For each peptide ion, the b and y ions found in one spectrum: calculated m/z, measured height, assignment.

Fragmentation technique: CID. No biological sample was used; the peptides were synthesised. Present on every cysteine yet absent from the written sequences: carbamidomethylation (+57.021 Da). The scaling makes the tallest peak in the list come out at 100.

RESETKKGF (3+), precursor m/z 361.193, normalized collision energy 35
    166.086 [6] = y1
    176.105 [1] = y3²⁺
    187.095 [1] = b3²⁺
    223.108 [2] = y2
    240.152 [1] = y4²⁺
    251.616 [1] = b4²⁺
    286.151 [11] = b2
    290.676 [100] = y5²⁺
    302.140 [1] = b5²⁺
    351.203 [8] = y3
    355.198 [57] = y6²⁺
    366.188 [1] = b6²⁺
    373.183 [7] = b3
    398.714 [14] = y7²⁺
    430.235 [9] = b7²⁺
    458.746 [27] = b8²⁺
    463.235 [1] = y8²⁺
    479.298 [7] = y4
    502.226 [53] = b4
    580.345 [7] = y5
    603.273 [2] = b5
    709.388 [1] = y6
    731.368 [5] = b6
    796.420 [1] = y7

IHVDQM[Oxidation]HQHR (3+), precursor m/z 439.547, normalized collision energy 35
    175.119 [2] = y1
    220.622 [1] = y3²⁺
    251.150 [47] = b2
    312.178 [3] = y2
    350.219 [8] = b3
    426.698 [8] = y6²⁺
    439.203 [1] = b7²⁺
    440.236 [1] = y3
    465.246 [8] = b4
    484.212 [13] = y7²⁺
    503.232 [5] = b8²⁺
    533.746 [100] = y8²⁺
    571.762 [4] = b9²⁺
    577.295 [4] = y4
    593.304 [1] = b5
    602.275 [15] = y9²⁺
    740.340 [1] = b6
    877.398 [1] = b7
    967.416 [1] = y7

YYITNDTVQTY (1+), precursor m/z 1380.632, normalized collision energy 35
    411.187 [3] = y3
    440.218 [3] = b3
    510.256 [1] = y4
    541.266 [7] = b4
    611.304 [1] = y5
    655.309 [8] = b5
    726.330 [2] = y6
    770.336 [27] = b6
    840.373 [19] = y7
    871.383 [26] = b7
    941.421 [27] = y8
    970.452 [85] = b8
    1054.505 [20] = y9
    1098.510 [69] = b9
    1199.558 [100] = b10
    1217.568 [8] = y10

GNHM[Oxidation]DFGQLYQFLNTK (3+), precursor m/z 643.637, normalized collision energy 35
    248.160 [9] = y2
    309.131 [1] = b3
    359.634 [1] = b6²⁺
    362.203 [53] = y3
    375.711 [6] = y6²⁺
    388.145 [2] = b7²⁺
    452.174 [24] = b8²⁺
    456.166 [1] = b4
    457.243 [40] = y7²⁺
    475.287 [34] = y4
    508.716 [100] = b9²⁺
    513.785 [17] = y8²⁺
    571.193 [6] = b5
    577.814 [10] = y9²⁺
    590.248 [85] = b10²⁺
    606.325 [7] = y10²⁺
    622.356 [67] = y5
    654.277 [13] = b11²⁺
    679.859 [4] = y11²⁺
    718.261 [9] = b6
    727.812 [46] = b12²⁺
    737.372 [1] = y12²⁺
    750.414 [84] = y6
    775.283 [28] = b7
    784.354 [96] = b13²⁺
    810.890 [1] = y13²⁺
    841.375 [40] = b14²⁺
    879.419 [2] = y14²⁺
    891.899 [14] = b15²⁺
    903.341 [23] = b8
    913.478 [99] = y7
    1016.425 [21] = b9
    1026.562 [21] = y8
    1154.620 [1] = y9
    1179.489 [4] = b10
    1211.642 [1] = y10
    1307.547 [1] = b11